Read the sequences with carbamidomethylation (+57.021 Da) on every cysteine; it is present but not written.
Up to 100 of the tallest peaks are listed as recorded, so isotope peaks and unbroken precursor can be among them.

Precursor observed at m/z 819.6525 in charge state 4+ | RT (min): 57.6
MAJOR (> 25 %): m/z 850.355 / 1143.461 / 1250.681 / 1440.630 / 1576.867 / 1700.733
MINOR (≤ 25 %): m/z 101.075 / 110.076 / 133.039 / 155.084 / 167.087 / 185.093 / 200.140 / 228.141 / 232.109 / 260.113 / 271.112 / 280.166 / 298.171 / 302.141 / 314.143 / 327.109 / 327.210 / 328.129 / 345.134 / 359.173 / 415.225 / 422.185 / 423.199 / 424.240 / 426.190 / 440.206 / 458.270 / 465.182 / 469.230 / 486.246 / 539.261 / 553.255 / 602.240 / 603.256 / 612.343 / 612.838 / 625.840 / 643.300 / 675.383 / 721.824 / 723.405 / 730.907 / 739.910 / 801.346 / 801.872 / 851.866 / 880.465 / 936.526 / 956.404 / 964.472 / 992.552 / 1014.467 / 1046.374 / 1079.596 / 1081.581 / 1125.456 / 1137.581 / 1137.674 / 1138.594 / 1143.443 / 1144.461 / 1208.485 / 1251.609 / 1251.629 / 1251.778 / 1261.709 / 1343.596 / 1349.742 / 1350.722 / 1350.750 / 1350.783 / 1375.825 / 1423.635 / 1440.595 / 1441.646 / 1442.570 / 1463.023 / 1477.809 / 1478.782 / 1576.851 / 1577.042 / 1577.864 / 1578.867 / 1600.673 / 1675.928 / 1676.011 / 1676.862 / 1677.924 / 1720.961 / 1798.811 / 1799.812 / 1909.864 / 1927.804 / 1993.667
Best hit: ATEIAIVTHGSGIVQVVCPSIPSGAGGDHGHHD [high]
PTMs: only the fixed ones
Elemental formula: C139H219N43O47S
Theoretical neutral mass: 3274.5789 Da
Precursor error: +0.6 ppm
Bonds covered: 14 of 32
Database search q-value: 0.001
Cleavage: one end was not made by the enzyme
Marked peaks: 155.084 b(2)-H2O+; 185.093 internal PS; 302.141 b(3)+; 415.225 b(4)+; 465.182 y(4)+; 602.240 y(5)+; 625.840 b(13)++; 675.383 b(14)++; 730.907 b(15)-NH3++; 850.355 y(17)++; 936.526 b(9)+; 1125.456 y(12)-H2O+; 1137.581 b(12)+; 1138.594 b(12)+ M+1; 1143.461 y(12)+; 1144.461 y(12)+ M+1; 1250.681 b(13)+; 1343.596 y(14)+; 1349.742 b(14)+; 1350.750 b(14)+ M+1; 1440.630 y(15)+; 1441.646 y(15)+ M+1; 1477.809 b(15)+; 1576.867 b(16)+; 1577.864 b(16)+ M+1; 1578.867 b(16)+ M+2; 1600.673 y(16)+; 1675.928 b(17)+; 1798.811 y(18)+; 1799.812 y(18)+ M+1; 1909.864 y(19)-NH3+

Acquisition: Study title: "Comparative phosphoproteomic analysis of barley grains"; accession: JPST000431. Recorded for this sample: organism: Hordeum vulgare; material: seed embryo; extract: phosphopeptide enrichment (HAMMOC). The peptides result from digestion with trypsin. Acquisition was done on TripleTOF 5600.